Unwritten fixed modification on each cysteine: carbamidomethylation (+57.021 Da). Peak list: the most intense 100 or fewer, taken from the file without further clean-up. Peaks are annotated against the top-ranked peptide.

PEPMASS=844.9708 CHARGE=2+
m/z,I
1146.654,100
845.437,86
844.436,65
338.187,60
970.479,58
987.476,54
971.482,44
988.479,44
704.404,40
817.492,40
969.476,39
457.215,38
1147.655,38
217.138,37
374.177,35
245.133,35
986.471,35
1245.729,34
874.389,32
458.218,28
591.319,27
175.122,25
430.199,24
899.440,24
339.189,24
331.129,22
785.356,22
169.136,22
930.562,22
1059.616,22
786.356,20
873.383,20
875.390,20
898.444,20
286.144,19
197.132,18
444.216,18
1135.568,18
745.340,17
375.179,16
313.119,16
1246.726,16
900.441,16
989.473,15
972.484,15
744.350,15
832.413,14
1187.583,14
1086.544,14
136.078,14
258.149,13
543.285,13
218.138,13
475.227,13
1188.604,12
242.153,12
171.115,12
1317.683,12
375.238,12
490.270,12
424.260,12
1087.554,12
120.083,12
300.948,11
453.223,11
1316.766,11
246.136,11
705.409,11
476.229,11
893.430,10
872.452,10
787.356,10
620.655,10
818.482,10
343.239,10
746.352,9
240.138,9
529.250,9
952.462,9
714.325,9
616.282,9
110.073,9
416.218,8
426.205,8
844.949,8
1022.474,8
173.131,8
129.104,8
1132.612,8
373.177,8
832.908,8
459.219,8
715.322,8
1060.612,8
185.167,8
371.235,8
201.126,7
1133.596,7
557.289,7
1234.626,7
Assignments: 175.122 y1, 375.238 y3, 490.270 y4, 591.319 y5, 704.404 y6, 817.492 y7, 1059.616 y9, 1146.654 y10, 1245.729 y11, 1316.766 y12, 171.115 b2, 286.144 b3, 373.177 b4, 444.216 b5, 543.285 b6, 872.452 b9, 426.205 b5-H2O, 258.149 a3, 416.218 a5, 331.129 int. GDSA, 705.409 y6 13C, 1060.612 y9 13C, 1147.655 y10 13C, 1246.726 y11 13C
Potential peptides:
  IGDSAVSELILTDTVR, 0.99
Modified residues: none
Chemical formula: C72H125N19O27
Calculated monoisotopic mass: 1687.8992 Da
Precursor mass error: +16.5 ppm
Bonds covered: 12 of 15
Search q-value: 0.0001
Protein: Putative ribose-phosphate pyrophosphokinase (prs, A0A2X0S8N4)
Location: 264-279
Organism: Brochothrix thermosphacta
Observed mass: 1687.927 Da
Residues whose order the peaks leave open: I1-G2, E8-L9, T14-V15

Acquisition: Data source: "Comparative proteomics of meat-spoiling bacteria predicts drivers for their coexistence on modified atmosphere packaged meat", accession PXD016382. Digestion of the proteins employed trypsin. The mass spectrometer used was Q Exactive HF-X, with HCD as the fragmentation method.